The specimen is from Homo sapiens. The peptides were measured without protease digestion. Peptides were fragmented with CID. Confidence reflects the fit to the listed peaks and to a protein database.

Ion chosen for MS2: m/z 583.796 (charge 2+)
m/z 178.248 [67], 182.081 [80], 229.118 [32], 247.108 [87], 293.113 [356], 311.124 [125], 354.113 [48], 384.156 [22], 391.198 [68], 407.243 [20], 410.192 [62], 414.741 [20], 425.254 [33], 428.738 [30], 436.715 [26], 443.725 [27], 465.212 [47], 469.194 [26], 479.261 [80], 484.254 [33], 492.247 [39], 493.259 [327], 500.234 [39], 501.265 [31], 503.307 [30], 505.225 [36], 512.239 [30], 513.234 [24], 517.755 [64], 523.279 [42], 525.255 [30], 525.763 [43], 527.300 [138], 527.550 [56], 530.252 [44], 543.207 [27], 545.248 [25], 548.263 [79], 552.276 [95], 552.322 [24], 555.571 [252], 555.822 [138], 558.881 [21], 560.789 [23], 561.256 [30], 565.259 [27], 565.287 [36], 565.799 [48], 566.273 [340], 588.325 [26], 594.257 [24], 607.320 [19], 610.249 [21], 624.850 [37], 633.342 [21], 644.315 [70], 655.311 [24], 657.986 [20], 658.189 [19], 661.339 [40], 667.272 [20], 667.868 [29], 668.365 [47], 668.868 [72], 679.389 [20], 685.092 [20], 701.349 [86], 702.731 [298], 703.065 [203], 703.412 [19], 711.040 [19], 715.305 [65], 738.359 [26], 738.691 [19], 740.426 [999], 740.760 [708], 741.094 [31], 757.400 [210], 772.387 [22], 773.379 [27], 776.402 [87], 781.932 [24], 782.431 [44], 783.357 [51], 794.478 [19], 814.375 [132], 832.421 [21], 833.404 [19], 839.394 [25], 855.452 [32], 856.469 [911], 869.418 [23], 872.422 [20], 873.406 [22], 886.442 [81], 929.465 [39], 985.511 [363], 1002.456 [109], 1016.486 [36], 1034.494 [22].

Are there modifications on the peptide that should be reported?
No, there is none to report.

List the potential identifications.
#1 WRSDVLVEY: 99%

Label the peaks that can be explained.
* 182.08 = y1
* 293.11 = y2-H2O
* 311.12 = y2
* 410.19 = y3
* 428.74 = b7^2
* 484.25 = b8-H2O^2
* 493.26 = b8^2
* 523.28 = y4
* 545.25 = b4
* 644.32 = b5
* 757.40 = b6
* 856.47 = b7
* 985.51 = b8

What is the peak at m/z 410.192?
At m/z 410.192 the ion is y3, which denotes the last 3 residues (VEY), charge 1+.

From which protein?
N-acetylglucosamine-6-sulfatase (GNS, P15586), residues 408 to 416.

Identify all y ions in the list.
y1, y2, y3 and y4.